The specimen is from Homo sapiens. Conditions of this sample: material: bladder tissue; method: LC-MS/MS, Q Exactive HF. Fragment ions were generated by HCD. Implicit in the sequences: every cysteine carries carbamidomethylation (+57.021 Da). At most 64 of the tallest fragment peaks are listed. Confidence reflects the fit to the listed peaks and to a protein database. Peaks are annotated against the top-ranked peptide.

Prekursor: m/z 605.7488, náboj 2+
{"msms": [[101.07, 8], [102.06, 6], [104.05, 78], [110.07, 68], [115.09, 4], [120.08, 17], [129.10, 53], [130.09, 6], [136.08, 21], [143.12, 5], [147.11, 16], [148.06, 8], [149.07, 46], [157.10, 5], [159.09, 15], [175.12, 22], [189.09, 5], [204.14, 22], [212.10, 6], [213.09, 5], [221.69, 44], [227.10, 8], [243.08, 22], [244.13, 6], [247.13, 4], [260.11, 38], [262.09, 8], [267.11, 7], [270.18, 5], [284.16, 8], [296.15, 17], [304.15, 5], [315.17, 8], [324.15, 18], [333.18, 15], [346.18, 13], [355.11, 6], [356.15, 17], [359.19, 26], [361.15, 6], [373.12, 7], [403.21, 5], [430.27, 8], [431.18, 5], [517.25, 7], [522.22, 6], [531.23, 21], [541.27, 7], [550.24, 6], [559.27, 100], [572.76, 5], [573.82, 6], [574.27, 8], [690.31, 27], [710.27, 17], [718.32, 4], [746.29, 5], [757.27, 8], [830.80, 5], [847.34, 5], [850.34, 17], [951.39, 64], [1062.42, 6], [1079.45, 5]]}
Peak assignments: 101.07: imm. Q; 102.06: imm. E; 104.05: imm. M; 129.10: y1-H2O; 130.09: y1-NH3; 147.11: y1; 204.14: y2; 227.10: int. PE; 243.08: b2-NH3; 260.11: b2; 262.09: int. TC; 315.17: y3-H2O; 333.18: y3; 356.15: int. PEE; 361.15: b3; 531.23: y9-H2O++; 541.27: y5-H2O; 559.27: y5; 690.31: y6; 850.34: y7; 951.39: y8; 1062.42: y9-NH3; 1079.45: y9
Leading candidate: MQTCMPEEGK 0.99
Chemical formula: C47H79N13O18S3
Theoretical neutral mass: 1209.4828 Da
Error: +0.2 ppm
Protein match: Mediator of RNA polymerase II transcription subunit 24 (MED24, O75448)
Location: 529-538
Measured neutral mass: 1209.483 Da